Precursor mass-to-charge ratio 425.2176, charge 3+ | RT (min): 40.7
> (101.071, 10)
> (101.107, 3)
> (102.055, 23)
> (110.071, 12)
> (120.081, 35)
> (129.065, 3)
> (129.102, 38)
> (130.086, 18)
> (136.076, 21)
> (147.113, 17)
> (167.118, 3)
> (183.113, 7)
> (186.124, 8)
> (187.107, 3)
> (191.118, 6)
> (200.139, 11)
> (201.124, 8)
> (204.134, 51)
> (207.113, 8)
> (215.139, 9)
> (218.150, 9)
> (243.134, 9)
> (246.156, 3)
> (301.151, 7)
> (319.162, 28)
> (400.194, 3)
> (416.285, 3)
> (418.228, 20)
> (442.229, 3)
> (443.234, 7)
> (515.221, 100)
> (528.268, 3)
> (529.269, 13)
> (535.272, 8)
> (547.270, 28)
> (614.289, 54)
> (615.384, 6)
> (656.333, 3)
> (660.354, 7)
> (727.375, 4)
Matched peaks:
  147.11 y1
  204.13 y2
  319.16 y3
  418.23 y4
  547.27 y5
  660.35 y6
  129.07 b1
  400.19 b3
  515.22 b4
  614.29 b5
  727.38 b6
  129.10 y1-H2O
  130.09 y1-NH3
  186.12 y2-H2O
  187.11 y2-NH3
  301.15 y3-H2O
  101.07 a1
  215.14 int IE-CO
  243.13 int IE
  101.11 imm(K)
  102.06 imm(E)
Peptide: [Carbamidomethyl]-ARDDVIEVDGK (confidence 0.85)
Chemical formula: C52H88N16O21
Monoisotopic mass: 1272.6310 Da
Bonds covered: 9 of 10
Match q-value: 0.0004
From protein: Translation initiation factor IF-1 (infA, P65108)
Organism: Helicobacter pylori
Observed mass: 1272.631 Da

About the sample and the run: Experimental condition: organism: Helicobacter pylori. Protein cleavage by trypsin.